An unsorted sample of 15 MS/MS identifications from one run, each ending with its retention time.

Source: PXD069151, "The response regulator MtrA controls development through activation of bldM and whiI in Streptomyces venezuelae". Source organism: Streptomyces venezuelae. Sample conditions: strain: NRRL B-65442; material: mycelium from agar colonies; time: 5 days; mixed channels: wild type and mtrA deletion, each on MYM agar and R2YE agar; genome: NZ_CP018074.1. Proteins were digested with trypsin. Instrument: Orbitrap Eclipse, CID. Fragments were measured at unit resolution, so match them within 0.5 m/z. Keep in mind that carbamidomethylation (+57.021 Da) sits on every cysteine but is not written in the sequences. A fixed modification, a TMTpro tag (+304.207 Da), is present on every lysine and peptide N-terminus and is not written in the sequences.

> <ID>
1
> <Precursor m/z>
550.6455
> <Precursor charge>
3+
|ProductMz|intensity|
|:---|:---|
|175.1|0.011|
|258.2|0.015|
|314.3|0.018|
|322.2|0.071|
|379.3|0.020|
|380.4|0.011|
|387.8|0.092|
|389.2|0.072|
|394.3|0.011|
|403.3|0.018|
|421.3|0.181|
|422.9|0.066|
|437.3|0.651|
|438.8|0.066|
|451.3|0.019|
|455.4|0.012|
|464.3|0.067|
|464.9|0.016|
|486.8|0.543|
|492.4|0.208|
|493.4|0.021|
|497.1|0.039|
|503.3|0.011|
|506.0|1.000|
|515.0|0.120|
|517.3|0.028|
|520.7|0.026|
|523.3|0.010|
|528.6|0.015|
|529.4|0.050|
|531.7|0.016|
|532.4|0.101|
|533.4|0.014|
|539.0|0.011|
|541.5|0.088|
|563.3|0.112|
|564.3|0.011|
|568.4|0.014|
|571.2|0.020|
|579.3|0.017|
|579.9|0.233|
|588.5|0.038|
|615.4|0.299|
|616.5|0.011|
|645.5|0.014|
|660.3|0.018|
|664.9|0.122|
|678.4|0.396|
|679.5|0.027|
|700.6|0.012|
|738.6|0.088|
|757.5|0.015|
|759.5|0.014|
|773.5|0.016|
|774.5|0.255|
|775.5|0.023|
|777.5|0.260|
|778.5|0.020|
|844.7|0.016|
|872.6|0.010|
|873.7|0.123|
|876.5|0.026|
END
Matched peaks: 322.2 = y2; 387.8 = b5 2+; 389.2 = y7 2+; 421.3 = y3; 437.3 = b6 2+; 438.8 = y8 2+; 486.8 = b7 2+; 492.4 = y4; 493.4 = y4 M+1; 517.3 = b2; 563.3 = y5; 564.3 = y5 M+1; 579.9 = b9 2+; 588.5 = b3; 664.9 = b11 2+; 678.4 = y6; 679.5 = y6 M+1; 738.6 = b12 2+; 774.5 = b5; 775.5 = b5 M+1; 777.5 = y7; 778.5 = y7 M+1; 873.7 = b6; 876.5 = y8
Match: VIAGEVVDAAVM[Oxidation]R, 99%
Retention time: 72.7 min

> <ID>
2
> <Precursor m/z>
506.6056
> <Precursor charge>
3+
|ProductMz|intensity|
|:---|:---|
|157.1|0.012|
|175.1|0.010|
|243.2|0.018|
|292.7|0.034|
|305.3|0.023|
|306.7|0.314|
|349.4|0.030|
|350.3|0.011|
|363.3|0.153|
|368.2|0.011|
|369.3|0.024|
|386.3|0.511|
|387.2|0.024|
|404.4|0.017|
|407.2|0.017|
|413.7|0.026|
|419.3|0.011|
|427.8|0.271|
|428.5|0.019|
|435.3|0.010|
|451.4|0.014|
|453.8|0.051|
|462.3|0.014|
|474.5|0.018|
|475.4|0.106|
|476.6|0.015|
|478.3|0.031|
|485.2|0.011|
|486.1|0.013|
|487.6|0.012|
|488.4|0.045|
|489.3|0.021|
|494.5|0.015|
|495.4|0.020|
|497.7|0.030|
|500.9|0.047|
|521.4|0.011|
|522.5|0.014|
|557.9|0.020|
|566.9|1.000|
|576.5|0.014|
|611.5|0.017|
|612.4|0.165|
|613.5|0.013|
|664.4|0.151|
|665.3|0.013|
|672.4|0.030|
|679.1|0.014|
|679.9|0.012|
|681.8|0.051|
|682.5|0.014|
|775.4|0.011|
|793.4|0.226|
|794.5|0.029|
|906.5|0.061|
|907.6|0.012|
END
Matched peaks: 306.7 = b3 2+; 363.3 = b4 2+; 369.3 = y3-NH3; 386.3 = y3; 387.2 = y3 M+1; 427.8 = b5 2+; 453.8 = y7 2+; 475.4 = b2; 476.6 = b2 M+1; 566.9 = b7 2+; 612.4 = b3; 613.5 = b3 M+1; 664.4 = y5; 665.3 = y5 M+1; 672.4 = b9 2+; 793.4 = y6; 794.5 = y6 M+1; 906.5 = y7; 907.6 = y7 M+1
Match: VAHIEYDPNR, 99%
Retention time: 47.2 min

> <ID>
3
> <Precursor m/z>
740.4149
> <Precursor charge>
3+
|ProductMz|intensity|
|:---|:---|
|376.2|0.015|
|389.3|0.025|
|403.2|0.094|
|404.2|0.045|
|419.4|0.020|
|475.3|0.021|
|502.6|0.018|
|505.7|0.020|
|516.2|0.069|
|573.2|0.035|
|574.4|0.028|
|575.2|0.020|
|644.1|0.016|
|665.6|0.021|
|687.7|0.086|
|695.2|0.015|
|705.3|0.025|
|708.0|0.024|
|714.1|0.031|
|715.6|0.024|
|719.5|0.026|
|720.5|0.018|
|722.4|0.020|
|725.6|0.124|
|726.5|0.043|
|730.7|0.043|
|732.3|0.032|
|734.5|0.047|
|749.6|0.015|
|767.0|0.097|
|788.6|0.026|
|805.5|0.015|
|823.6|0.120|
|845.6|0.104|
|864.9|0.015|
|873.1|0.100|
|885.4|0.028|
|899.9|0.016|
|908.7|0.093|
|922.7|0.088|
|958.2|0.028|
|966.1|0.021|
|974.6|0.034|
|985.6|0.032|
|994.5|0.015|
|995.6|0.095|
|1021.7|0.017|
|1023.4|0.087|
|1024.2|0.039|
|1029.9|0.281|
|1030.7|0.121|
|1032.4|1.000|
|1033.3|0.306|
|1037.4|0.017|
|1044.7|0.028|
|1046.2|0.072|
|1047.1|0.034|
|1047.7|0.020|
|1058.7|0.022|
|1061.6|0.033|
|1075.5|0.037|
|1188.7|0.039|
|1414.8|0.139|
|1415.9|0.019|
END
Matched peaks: 403.2 = b5 2+; 475.3 = y5; 687.7 = y7 or b10 2+; 708.0 = y14 2+; 767.0 = b12 2+; 788.6 = b5-NH3; 805.5 = b5; 823.6 = b13 2+; 845.6 = y9; 873.1 = b14 2+; 908.7 = y18 2+; 922.7 = b15 2+; 966.1 = b16 2+; 974.6 = y10; 1023.4 = b18 2+; 1075.5 = y11; 1188.7 = y12; 1414.8 = y14; 1415.9 = y14 M+1
Match: VSTGRPELTESAIVVSGGR, 99%
Retention time: 60.9 min

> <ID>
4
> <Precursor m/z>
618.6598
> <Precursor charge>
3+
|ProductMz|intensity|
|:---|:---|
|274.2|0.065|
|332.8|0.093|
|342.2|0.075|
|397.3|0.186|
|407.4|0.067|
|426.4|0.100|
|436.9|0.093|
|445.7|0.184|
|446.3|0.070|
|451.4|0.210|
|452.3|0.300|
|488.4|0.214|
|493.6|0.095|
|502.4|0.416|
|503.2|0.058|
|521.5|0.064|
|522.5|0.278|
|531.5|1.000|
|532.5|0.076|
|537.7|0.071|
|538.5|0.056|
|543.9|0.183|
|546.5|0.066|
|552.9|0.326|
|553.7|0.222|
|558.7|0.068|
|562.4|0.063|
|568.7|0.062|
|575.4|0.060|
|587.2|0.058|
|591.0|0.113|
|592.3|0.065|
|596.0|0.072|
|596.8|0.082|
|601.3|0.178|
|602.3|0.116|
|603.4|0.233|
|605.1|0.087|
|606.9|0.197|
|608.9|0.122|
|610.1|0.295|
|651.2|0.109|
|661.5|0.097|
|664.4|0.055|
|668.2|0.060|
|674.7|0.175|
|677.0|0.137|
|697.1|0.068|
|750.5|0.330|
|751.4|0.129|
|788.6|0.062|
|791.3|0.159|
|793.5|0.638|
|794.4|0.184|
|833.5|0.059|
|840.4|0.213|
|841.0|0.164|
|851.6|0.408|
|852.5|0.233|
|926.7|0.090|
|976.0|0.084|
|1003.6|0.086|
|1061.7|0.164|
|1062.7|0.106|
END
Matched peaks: 274.2 = y2; 426.4 = y7 2+; 452.3 = b1; 502.4 = y4; 503.2 = y4 M+1; 521.5 = a2; 531.5 = y9 2+; 543.9 = b7-H2O 2+; 552.9 = b7 2+; 596.0 = y10 2+; 603.4 = y5; 664.4 = b3; 677.0 = b9 2+; 750.5 = y6; 751.4 = y6 M+1; 791.3 = b11 2+; 793.5 = b4; 794.4 = b4 M+1; 833.5 = y7-H2O; 840.4 = b12 2+; 851.6 = y7; 852.5 = y7 M+1; 1003.6 = b6; 1061.7 = y9; 1062.7 = y9 M+1
Match: M[Oxidation]PDEPITFTDLVR, 99%
Retention time: 87.4 min

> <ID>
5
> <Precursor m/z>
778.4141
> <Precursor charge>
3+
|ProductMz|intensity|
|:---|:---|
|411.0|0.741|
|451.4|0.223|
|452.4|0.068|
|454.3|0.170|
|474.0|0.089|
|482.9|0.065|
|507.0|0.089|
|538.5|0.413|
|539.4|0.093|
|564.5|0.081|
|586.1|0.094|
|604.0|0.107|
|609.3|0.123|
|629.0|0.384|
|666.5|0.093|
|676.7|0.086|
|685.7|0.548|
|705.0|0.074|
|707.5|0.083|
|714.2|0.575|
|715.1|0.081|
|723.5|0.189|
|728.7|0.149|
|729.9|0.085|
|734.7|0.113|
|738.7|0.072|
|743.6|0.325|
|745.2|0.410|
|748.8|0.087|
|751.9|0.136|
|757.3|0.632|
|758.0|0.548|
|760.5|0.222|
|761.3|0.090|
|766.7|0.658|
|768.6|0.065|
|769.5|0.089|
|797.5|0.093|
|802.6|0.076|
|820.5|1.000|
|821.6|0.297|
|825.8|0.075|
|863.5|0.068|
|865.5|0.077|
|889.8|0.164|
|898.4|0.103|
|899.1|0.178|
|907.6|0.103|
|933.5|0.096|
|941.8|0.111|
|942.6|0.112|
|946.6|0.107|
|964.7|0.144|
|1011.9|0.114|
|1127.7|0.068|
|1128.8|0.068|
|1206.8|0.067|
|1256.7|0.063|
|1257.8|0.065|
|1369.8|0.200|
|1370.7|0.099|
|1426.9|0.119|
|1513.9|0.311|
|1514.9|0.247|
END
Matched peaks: 411.0 = y6 2+; 451.4 = y1; 452.4 = y1 M+1; 454.3 = y7 2+; 474.0 = y8-H2O 2+; 482.9 = y8 2+; 507.0 = b6 2+; 538.5 = y2; 564.5 = b7 2+; 604.0 = y10 2+; 609.3 = y3; 629.0 = b8 2+; 666.5 = y4; 685.7 = b9 2+; 705.0 = b10-H2O 2+; 714.2 = b10 2+; 723.5 = y5; 757.3 = b11 2+; 802.6 = y6-H2O; 820.5 = y6; 821.6 = y6 M+1; 865.5 = b5; 898.4 = b15 2+; 907.6 = y7; 946.6 = y8-H2O; 964.7 = y8; 1127.7 = b7; 1206.8 = y10; 1256.7 = b8; 1369.8 = b9; 1370.7 = b9 M+1; 1426.9 = b10; 1513.9 = b11; 1514.9 = b11 M+1
Match: ANVEFFDELGSPGGASK, 99%
Retention time: 84.9 min

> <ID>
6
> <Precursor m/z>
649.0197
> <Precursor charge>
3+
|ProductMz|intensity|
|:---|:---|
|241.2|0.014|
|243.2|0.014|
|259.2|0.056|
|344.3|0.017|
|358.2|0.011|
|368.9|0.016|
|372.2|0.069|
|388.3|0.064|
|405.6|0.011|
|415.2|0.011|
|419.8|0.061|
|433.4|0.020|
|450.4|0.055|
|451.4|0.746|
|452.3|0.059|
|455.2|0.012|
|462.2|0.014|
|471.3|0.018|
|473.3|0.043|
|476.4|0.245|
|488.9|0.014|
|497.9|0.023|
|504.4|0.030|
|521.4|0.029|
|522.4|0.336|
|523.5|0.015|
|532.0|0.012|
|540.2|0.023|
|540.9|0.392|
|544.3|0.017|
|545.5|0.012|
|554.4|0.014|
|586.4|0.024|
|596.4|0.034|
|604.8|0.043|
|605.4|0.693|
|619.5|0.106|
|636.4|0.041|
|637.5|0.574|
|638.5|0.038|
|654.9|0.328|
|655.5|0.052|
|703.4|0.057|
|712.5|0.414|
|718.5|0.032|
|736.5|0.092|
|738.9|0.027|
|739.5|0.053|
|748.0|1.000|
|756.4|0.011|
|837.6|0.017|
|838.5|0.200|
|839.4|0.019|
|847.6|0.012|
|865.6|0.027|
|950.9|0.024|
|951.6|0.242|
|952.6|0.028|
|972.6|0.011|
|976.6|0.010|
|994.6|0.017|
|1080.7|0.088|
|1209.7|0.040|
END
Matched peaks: 451.4 = y1; 476.4 = b6 2+; 497.9 = y6 2+; 504.4 = y2-H2O; 522.4 = y2; 523.5 = y2 M+1; 540.9 = b7 2+; 596.4 = b8-H2O 2+; 605.4 = b8 2+; 619.5 = y3-H2O; 637.5 = y3; 638.5 = y3 M+1; 654.9 = b9 2+; 703.4 = b10-H2O 2+; 712.5 = b10 2+; 718.5 = y4-H2O; 736.5 = y4; 739.5 = b4; 838.5 = b5; 839.4 = b5 M+1; 865.6 = y5; 951.6 = b6; 952.6 = b6 M+1; 994.6 = y6; 1080.7 = b7; 1209.7 = b8
Match: M[Oxidation]TGEVIEEVDAK, 99%
Retention time: 63.3 min

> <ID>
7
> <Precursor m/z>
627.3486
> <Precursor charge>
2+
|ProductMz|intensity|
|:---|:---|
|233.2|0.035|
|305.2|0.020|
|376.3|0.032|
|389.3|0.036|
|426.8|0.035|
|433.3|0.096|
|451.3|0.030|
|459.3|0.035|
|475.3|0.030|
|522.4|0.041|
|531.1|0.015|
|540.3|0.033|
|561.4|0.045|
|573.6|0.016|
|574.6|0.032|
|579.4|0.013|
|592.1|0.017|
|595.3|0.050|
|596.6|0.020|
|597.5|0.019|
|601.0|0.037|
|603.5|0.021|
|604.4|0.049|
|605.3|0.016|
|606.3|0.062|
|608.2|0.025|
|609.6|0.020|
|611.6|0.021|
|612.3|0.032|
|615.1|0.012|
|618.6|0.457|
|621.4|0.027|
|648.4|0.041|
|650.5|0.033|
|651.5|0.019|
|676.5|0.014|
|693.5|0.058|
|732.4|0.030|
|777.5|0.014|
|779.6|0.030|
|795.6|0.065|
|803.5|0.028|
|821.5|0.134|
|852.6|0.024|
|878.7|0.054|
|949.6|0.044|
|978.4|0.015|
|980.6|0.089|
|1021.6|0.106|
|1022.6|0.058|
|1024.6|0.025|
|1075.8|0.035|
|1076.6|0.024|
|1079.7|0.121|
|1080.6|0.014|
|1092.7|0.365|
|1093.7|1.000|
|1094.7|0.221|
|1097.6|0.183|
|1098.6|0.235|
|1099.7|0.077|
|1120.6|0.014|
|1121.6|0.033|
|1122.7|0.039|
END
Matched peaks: 433.3 = b1; 459.3 = y4; 561.4 = b2; 606.3 = y5; 618.6 = prec-H2O 2+; 648.4 = b3; 693.5 = y6; 777.5 = b4-H2O; 795.6 = b4; 803.5 = y7-H2O; 821.5 = y7; 852.6 = b5; 980.6 = b6; 1079.7 = b7; 1080.6 = b7 M+1
Match: QQSFGQVR, 99%
Retention time: 42.2 min

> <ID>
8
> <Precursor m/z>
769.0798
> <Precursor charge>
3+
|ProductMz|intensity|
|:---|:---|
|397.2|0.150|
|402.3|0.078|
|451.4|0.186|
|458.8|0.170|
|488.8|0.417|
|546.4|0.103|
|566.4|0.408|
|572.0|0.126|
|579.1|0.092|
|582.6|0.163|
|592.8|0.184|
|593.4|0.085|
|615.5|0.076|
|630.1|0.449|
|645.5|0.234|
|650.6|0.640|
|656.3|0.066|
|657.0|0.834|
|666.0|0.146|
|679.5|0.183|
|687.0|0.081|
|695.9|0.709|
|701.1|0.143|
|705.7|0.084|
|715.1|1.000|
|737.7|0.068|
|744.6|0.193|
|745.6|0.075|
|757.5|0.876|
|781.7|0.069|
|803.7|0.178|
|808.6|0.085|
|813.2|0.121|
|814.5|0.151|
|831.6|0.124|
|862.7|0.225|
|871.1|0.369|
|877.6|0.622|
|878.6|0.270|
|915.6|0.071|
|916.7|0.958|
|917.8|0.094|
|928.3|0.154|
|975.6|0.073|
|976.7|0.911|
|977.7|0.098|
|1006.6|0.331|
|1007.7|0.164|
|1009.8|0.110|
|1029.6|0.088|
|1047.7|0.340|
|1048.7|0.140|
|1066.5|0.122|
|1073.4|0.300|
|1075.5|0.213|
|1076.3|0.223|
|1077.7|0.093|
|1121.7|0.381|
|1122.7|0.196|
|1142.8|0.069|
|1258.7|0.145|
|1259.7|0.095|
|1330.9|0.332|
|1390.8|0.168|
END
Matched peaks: 451.4 = y3; 546.4 = b2; 592.8 = b8 2+; 630.1 = y10 2+; 645.5 = b3; 650.6 = b9 2+; 715.1 = b10 2+; 744.6 = b4; 745.6 = b4 M+1; 781.7 = y13 2+; 803.7 = a5; 813.2 = b12 2+; 814.5 = b5-NH3; 831.6 = b5; 862.7 = b13 2+; 877.6 = y7; 878.6 = y7 M+1; 928.3 = b14 2+ or y16-H2O 2+; 1006.6 = y8; 1007.7 = y8 M+1; 1009.8 = b15 2+; 1029.6 = b7-H2O; 1047.7 = b7; 1048.7 = b7 M+1; 1066.5 = b16 2+; 1121.7 = y9; 1122.7 = y9 M+1; 1258.7 = y10; 1259.7 = y10 M+1
Match: QLVVSSEHDEPVVMYLR, 99%
Retention time: 75.0 min

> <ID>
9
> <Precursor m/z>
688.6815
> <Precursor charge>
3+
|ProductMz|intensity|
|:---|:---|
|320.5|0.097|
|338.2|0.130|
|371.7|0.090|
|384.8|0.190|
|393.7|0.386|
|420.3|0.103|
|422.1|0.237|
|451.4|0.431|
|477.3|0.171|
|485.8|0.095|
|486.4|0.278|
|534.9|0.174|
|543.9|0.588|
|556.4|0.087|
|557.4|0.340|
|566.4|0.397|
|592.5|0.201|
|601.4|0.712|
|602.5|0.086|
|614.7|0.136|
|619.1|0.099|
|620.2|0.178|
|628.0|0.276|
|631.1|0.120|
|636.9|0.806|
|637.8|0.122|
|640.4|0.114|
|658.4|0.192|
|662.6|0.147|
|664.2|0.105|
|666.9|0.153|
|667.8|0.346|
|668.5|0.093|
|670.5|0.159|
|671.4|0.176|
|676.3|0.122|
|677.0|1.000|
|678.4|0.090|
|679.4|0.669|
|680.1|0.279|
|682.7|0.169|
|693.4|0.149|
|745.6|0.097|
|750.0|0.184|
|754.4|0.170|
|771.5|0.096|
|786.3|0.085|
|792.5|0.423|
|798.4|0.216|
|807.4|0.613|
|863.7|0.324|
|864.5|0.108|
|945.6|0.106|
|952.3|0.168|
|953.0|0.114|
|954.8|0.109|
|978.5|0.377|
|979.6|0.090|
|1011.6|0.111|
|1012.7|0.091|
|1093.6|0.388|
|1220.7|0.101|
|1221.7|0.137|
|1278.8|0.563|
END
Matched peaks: 338.2 = y2; 393.7 = b4 2+; 420.3 = b1; 451.4 = y3; 486.4 = b6 2+; 534.9 = b7-H2O 2+; 543.9 = b7 2+; 557.4 = b2; 566.4 = y4; 592.5 = b8-H2O 2+; 601.4 = b8 2+; 628.0 = b9-H2O 2+; 636.9 = b9 2+; 658.4 = b3; 679.4 = y5; 693.4 = b10 2+; 745.6 = y13-H2O 2+; 750.0 = b11 2+; 754.4 = y13 2+; 792.5 = y6; 807.4 = b12 2+; 863.7 = y7 or b13 2+; 945.6 = b14 2+; 978.5 = y8; 979.6 = y8 M+1; 1093.6 = y9; 1221.7 = y10; 1278.8 = y11
Match: DHTQGQDDALLDIYR, 99%
Retention time: 64.5 min

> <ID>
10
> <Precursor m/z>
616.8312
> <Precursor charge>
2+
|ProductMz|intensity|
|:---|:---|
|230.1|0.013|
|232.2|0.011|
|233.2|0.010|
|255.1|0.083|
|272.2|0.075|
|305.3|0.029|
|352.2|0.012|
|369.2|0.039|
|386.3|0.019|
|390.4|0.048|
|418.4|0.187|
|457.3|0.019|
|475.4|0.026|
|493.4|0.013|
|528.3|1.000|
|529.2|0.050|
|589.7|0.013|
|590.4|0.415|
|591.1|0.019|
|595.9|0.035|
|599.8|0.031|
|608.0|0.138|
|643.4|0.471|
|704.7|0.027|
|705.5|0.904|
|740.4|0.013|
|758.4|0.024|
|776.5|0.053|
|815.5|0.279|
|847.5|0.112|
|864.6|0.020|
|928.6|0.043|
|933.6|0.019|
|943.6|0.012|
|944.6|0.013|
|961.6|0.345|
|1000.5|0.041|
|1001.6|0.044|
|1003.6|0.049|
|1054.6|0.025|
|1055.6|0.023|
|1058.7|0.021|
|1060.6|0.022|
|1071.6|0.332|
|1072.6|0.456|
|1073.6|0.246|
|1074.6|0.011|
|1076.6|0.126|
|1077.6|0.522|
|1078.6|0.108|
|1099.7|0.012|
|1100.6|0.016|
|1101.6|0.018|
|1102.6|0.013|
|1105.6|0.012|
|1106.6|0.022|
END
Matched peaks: 255.1 = y2-NH3; 272.2 = y2; 369.2 = y3-NH3; 386.3 = y3; 390.4 = a1; 418.4 = b1; 475.4 = b2; 528.3 = y5; 529.2 = y5 M+1; 590.4 = b3; 608.0 = prec-H2O 2+; 643.4 = y6; 705.5 = b4; 776.5 = b5; 815.5 = y8; 847.5 = b6; 943.6 = b7-H2O; 961.6 = b7; 1058.7 = b8
Match: LGDDAANPR, 99%
Retention time: 41.4 min

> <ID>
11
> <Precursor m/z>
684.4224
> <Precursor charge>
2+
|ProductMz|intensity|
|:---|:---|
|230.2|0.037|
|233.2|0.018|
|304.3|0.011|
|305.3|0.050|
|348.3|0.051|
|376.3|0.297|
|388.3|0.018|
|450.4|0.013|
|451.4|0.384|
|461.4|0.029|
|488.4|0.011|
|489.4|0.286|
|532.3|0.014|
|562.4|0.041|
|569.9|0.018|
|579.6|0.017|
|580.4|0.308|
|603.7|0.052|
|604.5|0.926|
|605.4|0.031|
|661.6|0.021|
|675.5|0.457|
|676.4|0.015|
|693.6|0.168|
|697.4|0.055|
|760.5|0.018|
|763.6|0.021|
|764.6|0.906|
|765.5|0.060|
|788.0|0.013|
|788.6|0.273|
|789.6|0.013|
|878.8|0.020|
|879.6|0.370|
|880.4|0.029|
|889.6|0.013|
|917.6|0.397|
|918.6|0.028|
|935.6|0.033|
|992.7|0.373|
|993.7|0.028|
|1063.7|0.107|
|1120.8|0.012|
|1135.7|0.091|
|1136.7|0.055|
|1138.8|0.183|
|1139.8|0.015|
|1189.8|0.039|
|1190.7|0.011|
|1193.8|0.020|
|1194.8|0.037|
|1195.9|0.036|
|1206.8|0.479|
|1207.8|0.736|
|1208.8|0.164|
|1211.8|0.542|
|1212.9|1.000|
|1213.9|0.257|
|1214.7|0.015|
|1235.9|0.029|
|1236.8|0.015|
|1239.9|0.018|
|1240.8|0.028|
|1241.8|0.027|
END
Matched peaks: 348.3 = a1; 376.3 = b1; 451.4 = y1; 461.4 = a2; 489.4 = b2; 562.4 = y2-H2O; 580.4 = y2; 604.5 = b3; 605.4 = b3 M+1; 693.6 = y3; 764.6 = y4; 765.5 = y4 M+1; 788.6 = b5; 789.6 = b5 M+1; 879.6 = y5; 880.4 = y5 M+1; 917.6 = b6; 918.6 = b6 M+1; 992.7 = y6; 993.7 = y6 M+1
Match: AIDALEK, 85%; or ALDALEK, 15%
Mass alone cannot separate the I and L versions.
Retention time: 64.8 min

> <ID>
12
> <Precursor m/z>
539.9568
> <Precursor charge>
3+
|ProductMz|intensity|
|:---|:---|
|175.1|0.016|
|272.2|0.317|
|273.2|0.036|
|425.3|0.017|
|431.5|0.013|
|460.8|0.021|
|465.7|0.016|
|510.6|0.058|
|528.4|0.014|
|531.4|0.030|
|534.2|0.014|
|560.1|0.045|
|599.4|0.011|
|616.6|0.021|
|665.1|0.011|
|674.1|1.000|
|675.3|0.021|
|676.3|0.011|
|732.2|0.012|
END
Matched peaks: 272.2 = y2; 460.8 = b5 2+; 510.6 = b6 2+; 560.1 = b7 2+; 599.4 = y5; 616.6 = b8 2+; 674.1 = b9 2+
Match: YDHEAVVIDPR, 99%
Retention time: 52.4 min

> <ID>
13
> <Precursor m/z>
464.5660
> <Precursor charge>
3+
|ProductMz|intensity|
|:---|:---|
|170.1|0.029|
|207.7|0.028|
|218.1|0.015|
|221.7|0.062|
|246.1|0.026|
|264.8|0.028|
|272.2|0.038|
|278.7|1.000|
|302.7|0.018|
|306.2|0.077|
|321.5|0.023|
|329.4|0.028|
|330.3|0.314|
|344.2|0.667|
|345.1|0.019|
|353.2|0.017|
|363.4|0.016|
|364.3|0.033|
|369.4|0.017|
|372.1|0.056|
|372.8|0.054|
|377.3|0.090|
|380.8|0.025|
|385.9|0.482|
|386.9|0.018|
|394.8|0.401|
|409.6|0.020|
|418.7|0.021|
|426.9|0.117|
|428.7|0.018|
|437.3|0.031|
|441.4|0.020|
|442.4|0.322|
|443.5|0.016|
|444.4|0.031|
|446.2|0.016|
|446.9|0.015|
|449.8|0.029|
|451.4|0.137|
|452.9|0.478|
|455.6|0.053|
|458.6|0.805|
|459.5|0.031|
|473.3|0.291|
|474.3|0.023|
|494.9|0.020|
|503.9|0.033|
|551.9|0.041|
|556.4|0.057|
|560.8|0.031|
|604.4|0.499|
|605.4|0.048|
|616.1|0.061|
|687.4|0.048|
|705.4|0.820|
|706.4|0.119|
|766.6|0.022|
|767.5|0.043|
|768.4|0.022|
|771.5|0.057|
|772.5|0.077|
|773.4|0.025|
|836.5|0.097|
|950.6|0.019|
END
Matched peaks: 221.7 = b1 2+; 272.2 = y2; 278.7 = b2 2+; 344.2 = b3 2+; 385.9 = b4-H2O 2+; 394.8 = b4 2+; 418.7 = y7 2+; 442.4 = b1; 443.5 = b1 M+1; 451.4 = b5-H2O 2+; 458.6 = prec-H2O 3+; 473.3 = y4; 474.3 = y4 M+1; 503.9 = b6 2+; 556.4 = b2; 560.8 = b7 2+; 604.4 = y5; 605.4 = y5 M+1; 687.4 = b3; 705.4 = y6; 706.4 = y6 M+1; 771.5 = b4-NH3; 836.5 = y7
Match: HNMTMSNPR, 99%
Retention time: 32.0 min

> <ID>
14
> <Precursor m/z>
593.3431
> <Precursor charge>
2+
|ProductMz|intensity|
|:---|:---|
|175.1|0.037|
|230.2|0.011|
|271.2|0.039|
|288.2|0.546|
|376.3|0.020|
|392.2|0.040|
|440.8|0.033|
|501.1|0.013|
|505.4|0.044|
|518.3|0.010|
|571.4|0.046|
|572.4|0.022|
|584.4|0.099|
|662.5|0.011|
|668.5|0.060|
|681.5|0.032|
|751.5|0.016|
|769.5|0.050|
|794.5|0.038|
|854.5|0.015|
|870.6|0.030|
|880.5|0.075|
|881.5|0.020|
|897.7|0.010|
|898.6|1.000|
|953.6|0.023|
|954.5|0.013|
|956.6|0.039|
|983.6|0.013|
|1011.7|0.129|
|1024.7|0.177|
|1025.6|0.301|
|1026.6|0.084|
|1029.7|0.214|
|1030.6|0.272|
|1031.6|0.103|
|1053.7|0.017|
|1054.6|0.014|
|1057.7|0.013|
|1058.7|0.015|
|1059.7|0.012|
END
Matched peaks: 175.1 = y1; 271.2 = y2-NH3; 288.2 = y2; 392.2 = b1; 505.4 = b2; 584.4 = prec-H2O 2+; 668.5 = b3; 681.5 = y5; 751.5 = b4-H2O; 769.5 = b4; 794.5 = y6; 870.6 = a5; 880.5 = b5-H2O; 881.5 = b5-H2O M+1; 898.6 = b5; 1011.7 = b6
Match: SIYTEIR, 99%
Retention time: 56.1 min

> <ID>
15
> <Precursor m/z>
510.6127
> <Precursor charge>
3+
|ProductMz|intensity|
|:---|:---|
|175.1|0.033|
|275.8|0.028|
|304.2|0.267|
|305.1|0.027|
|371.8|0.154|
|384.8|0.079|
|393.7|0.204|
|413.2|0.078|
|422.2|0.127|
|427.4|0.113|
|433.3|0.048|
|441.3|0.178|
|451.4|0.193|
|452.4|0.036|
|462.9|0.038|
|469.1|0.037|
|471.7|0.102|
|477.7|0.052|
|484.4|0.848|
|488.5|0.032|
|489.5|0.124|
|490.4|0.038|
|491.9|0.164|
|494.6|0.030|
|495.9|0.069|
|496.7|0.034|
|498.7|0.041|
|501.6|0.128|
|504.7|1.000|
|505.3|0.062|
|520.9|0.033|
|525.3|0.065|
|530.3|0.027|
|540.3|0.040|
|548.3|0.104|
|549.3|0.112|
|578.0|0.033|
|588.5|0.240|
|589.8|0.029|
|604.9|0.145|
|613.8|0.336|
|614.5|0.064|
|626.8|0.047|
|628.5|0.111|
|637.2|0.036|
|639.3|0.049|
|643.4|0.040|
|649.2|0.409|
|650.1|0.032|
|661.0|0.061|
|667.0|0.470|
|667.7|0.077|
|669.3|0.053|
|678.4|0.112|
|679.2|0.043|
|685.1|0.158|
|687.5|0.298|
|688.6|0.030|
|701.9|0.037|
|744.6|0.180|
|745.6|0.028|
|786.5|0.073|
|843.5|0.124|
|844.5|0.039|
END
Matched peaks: 175.1 = y1; 304.2 = y2; 393.7 = y6 2+; 422.2 = y7 2+; 433.3 = y3; 441.3 = b6 2+; 471.7 = y8 2+; 489.5 = b2; 490.4 = b2 M+1; 491.9 = b7 2+; 504.7 = prec-H2O 3+; 530.3 = y4-H2O; 548.3 = y4; 549.3 = b8 2+; 578.0 = y10 2+; 588.5 = b3; 604.9 = b9-H2O 2+; 613.8 = b9 2+; 649.2 = y5; 650.1 = y5 M+1; 678.4 = b10 2+; 687.5 = b4; 688.6 = b4 M+1; 744.6 = b5; 745.6 = b5 M+1; 786.5 = y6; 843.5 = y7; 844.5 = y7 M+1
Match: ALVVGHTDEER, 99%
Retention time: 44.9 min